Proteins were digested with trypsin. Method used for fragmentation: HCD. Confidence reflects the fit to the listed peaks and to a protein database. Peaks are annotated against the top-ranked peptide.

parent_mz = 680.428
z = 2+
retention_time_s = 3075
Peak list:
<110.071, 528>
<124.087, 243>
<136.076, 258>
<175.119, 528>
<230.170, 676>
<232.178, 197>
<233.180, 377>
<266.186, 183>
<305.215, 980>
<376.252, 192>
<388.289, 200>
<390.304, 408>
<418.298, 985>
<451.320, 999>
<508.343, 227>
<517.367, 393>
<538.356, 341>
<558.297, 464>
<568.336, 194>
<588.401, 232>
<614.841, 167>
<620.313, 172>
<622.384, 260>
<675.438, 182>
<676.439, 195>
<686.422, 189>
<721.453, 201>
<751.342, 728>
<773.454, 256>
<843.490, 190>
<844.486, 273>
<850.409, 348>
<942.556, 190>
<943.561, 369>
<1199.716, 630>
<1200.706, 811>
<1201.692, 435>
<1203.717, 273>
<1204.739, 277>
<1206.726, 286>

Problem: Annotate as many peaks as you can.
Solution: 305.215 -> cleaved tag | 390.304 -> a1+ | 418.298 -> b1+ | 451.320 -> y1+ | 517.367 -> b2+ | 538.356 -> y2+ | 588.401 -> b3+ | 675.438 -> b4+ | 843.490 -> y5+ | 942.556 -> y6+

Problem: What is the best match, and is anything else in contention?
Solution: [TMTpro]-IVASFSK[TMTpro] (confident, 98%)

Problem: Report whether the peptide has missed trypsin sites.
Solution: No missed cleavages.

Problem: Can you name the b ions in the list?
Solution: b1, b2, b3 and b4.

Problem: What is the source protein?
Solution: F-box only protein 21 (FBXO21, O94952), residues 113 to 119.